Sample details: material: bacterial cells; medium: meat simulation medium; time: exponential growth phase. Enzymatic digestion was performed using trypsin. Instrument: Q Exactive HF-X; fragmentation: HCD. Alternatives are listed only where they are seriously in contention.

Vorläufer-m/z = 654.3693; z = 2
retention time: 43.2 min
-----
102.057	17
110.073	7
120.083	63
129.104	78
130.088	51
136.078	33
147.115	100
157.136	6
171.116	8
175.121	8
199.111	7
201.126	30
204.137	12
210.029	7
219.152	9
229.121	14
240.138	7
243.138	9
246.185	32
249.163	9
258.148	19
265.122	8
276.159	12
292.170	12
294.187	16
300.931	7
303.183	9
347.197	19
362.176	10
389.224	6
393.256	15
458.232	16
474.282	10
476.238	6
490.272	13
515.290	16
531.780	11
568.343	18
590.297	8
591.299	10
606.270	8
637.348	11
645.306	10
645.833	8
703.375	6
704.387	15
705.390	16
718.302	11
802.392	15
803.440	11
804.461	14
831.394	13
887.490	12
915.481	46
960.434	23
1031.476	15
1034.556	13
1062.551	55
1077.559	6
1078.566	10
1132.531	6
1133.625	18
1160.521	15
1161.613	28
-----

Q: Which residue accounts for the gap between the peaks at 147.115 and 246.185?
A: The peaks are 99.070 apart, matching valine (V) with residue mass 99.068.

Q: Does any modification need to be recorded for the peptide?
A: No reportable modification.

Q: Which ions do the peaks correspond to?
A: y1+ +K (147.12) | y2+ +V (246.19) | y3+ +F (393.26) | y9++ (568.34) | b5+ (606.27) | b7+ +PV (802.39) | b8+ +I (915.48) | b9+ +F (1062.55) | b9++ (531.78) | b10+ +V (1161.61) | y1-H2O+ (129.10) | y1-NH3+ (130.09) | a8+ (887.49) | a9+ (1034.56) | a10+ (1133.63) | F immonium (120.08) | Y immonium (136.08)

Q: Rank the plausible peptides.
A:
- GDNYRPVIFVK (high, 99%)
Another precursor seems to contribute: RWDEMLEAEK (2+, m/z 653.82): y2+ (276.16) | y3+ (347.20) | y4+ (476.24) | b5+ (718.30) | b6+ (831.39) | b7+ (960.43) | b8+ (1031.48) | b9+ (1160.52)